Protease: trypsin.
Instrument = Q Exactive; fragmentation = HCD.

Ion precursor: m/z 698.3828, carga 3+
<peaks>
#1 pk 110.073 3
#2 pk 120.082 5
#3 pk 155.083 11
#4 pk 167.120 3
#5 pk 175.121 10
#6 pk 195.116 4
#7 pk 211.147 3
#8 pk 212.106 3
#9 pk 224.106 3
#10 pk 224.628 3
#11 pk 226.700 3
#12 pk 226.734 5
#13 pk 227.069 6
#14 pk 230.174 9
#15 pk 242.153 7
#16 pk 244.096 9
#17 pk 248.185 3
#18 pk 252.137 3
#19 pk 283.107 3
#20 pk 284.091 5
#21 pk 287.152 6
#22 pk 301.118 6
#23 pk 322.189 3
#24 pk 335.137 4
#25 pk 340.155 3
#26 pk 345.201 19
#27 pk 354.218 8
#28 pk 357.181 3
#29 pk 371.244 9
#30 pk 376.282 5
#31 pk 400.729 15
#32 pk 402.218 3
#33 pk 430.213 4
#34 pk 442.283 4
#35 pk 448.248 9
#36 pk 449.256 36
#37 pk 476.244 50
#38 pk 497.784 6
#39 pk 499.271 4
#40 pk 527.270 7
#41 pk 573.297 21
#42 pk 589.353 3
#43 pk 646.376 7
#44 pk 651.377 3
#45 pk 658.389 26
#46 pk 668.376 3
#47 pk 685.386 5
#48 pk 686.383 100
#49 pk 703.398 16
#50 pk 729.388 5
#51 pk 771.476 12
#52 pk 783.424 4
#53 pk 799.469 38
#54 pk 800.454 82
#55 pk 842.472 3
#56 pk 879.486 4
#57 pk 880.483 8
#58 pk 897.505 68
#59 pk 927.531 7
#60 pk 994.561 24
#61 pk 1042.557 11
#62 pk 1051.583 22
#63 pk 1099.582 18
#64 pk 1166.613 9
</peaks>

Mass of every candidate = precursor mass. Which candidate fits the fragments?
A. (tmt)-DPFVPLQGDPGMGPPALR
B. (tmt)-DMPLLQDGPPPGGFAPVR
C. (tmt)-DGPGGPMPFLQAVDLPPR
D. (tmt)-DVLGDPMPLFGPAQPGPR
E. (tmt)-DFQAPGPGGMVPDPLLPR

(tmt)-DMPLLQDGPPPGGFAPVR, choice B.

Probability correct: 0.99
Fragment matches:
  175.121 y(1) +R
  371.244 y(3) +PV
  442.283 y(4) +A
  589.353 y(5) +F
  646.376 y(6) +G
  703.398 y(7) +G
  800.454 y(8) +P
  400.729 y(8)^2+
  897.505 y(9) +P
  449.256 y(9)^2+
  994.561 y(10) +P
  497.784 y(10)^2+
  1051.583 y(11) +G
  1166.613 y(12) +D
  345.201 b(1) +(tmt)-D
  476.244 b(2) +M
  573.297 b(3) +P
  686.383 b(4) +L
  799.469 b(5) +L
  927.531 b(6) +Q
  1042.557 b(7) +D
  1099.582 b(8) +G
  354.218 y(3)-NH3
  783.424 y(8)-NH3
  880.483 y(9)-NH3
  668.376 b(4)-H2O
  448.248 a(2)
  658.389 a(4)
  771.476 a(5)
  155.083 internal GP
  167.120 internal PP-CO
  195.116 internal PP
  211.147 internal PL
  212.106 internal PGG
  242.153 internal LQ
  244.096 internal QD
  252.137 internal GPP
  301.118 internal QDG
  357.181 internal LQD
  430.213 internal PGGFA
  527.270 internal PPGGFA
  120.082 imm(F)
  230.174 intact tag